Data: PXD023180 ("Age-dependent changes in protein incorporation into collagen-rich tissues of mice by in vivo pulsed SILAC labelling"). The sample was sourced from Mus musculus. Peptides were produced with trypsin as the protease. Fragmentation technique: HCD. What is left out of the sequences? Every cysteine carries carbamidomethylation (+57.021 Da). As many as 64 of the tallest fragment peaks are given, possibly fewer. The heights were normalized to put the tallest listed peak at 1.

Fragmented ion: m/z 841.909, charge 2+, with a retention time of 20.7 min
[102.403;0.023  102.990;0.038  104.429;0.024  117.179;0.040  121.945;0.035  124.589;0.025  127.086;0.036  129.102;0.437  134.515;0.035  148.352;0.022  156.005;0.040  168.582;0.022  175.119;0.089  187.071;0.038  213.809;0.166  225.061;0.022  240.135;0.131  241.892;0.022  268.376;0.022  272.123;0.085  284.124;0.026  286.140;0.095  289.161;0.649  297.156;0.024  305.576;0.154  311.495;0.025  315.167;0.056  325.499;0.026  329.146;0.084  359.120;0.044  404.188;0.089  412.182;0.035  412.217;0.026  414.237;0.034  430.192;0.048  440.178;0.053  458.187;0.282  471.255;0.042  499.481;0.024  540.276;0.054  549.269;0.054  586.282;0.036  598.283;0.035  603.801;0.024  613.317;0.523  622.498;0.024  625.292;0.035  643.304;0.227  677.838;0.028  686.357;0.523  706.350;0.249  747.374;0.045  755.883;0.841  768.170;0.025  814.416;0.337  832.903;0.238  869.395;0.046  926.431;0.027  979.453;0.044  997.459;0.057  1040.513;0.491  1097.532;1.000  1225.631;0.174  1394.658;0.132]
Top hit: GDVGEKGPEGAPGKDGGR 99%
Modifications: none
Chemical formula: C68H111N23O27
Backbone bonds with an ion: 11 of 17
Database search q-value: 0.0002
Protein: Collagen alpha-1(II) chain (Col2a1, P28481)
Measured neutral mass: 1681.803 Da
Stretches of unproven order: G1-D2, P8-E9, G10-A11, P12-K14
Fragment assignments: y(12) (1097.532), y(16)++ (755.883), y(3) (289.161), y(13)++ (613.317), y(7) (686.357), y(11) (1040.513), y(9) (814.416), b(5) (458.187), y(15)++ (706.350), p-H2O++ (832.903), b(7) (643.304), y(13) (1225.631), b(15) (1394.658), internal-VGE (286.140), y(4) (404.188), y(1) (175.119), b(3) (272.123), b(4) (329.146), b(11) (997.459), internal-GEK (315.167), y(12)++ (549.269), b(5)-H2O (440.178), a(5) (430.192), b(9) (869.395), y(16)-NH3++ (747.374), b(11)-H2O (979.453), internal-GE (187.071), b(6) (586.282), b(7)-H2O (625.292), internal-VGEK (414.237), y(14)++ (677.838), internal-EKGP (412.217), internal-GPE (284.124), internal-GEK-H2O (297.156)